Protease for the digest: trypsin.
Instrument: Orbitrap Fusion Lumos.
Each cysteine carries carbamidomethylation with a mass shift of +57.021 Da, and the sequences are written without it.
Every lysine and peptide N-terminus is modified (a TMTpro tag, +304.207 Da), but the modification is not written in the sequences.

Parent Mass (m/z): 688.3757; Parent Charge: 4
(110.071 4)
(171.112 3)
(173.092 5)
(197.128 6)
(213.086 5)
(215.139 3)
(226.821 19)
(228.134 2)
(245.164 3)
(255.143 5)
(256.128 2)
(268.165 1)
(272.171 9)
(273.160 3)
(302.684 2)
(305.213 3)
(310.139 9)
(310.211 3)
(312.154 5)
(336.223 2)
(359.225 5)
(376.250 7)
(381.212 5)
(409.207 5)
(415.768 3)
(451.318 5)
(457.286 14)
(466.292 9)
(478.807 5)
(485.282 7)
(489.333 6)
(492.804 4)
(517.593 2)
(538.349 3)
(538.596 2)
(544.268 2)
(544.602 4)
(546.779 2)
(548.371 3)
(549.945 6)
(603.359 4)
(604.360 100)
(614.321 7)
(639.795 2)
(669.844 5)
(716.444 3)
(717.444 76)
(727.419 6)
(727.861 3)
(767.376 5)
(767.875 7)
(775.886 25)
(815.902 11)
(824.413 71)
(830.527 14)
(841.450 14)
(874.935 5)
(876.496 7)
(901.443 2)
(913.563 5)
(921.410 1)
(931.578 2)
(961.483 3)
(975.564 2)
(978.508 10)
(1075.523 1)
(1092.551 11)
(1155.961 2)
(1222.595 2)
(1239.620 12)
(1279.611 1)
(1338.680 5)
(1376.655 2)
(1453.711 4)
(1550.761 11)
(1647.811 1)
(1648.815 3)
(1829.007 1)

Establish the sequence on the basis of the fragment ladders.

With m/z 688.3757 and charge 4+, the precursor has a neutral mass of 2749.474 Da.

The y ions, taken from the C-terminus, build up from water plus a proton (19.018):
y2 272.171: +253.153 = a gap that may be P + R (this step gives no order)
y4 485.282: +213.111 = a gap that may be G + R, or N + V (this step gives no order)
y5 614.321: +129.039 = E
y7 841.450: +227.129 = a gap that may be A + R, or L/I + N, or Q + V (this step gives no order)
y8 978.508: +137.058 = H
y9 1092.551: +114.043 = N
y10 1239.620: +147.069 = F
y11 1338.680: +99.060 = V
y12 1453.711: +115.031 = D
y13 1550.761: +97.050 = P
y14 1647.811: +97.050 = P
Step from the last y ion to MH+: 1102.67 = an unassigned stretch

b-ion ladder, read starting at the N-terminus, from a single proton (1.007):
b1 376.250: +375.243 = A with the terminal +304.21
b2 489.333: +113.083 = L/I
b3 604.360: +115.027 = D
b4 717.444: +113.084 = L/I
b5 830.527: +113.083 = L/I
b6 931.578: +101.051 = T

The complement of y 1647.811 lies 172.10 from b 931.578: a gap that may be A + T (this step gives no order)

Sequence with mass gaps: ALDLLT{172.10}PPDVFNH{227.129}E{213.111}{253.153}. L stands for leucine or isoleucine, which have the same mass.

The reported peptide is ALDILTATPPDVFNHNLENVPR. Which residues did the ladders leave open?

172.10 = AT (calculated 172.085)
227.129 = NL (calculated 227.127)
213.111 = NV (calculated 213.111)
253.153 = PR (calculated 253.154)
The peptide's calculated mass is 2749.472 Da.

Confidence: 0.99
Fragment assignments:
* 110.071 = H immonium
* 173.092 = int TA
* 197.128 = int VP
* 213.086 = int PD
* 215.139 = int LT
* 228.134 = int NL
* 255.143 = y2-NH3
* 272.171 = y2
* 305.213 = whole tag
* 310.139 = int PPD
* 312.154 = int PDV
* 376.250 = b1
* 409.207 = int PPDV
* 485.282 = y4
* 489.333 = b2
* 517.593 = y13+++
* 546.779 = y9++
* 549.945 = y14+++
* 604.360 = b3
* 614.321 = y5
* 669.844 = y11++
* 717.444 = b4
* 767.376 = y13-NH3++
* 767.875 = y13-NH3++ 13C
* 775.886 = y13++
* 815.902 = y14-NH3++
* 824.413 = y14++
* 830.527 = b5
* 841.450 = y7
* 874.935 = y15++
* 901.443 = y16-H2O++
* 913.563 = b6-H2O
* 931.578 = b6
* 961.483 = y8-NH3
* 978.508 = y8
* 1075.523 = y9-NH3
* 1092.551 = y9
* 1222.595 = y10-NH3
* 1239.620 = y10
* 1338.680 = y11
* 1453.711 = y12
* 1550.761 = y13
* 1647.811 = y14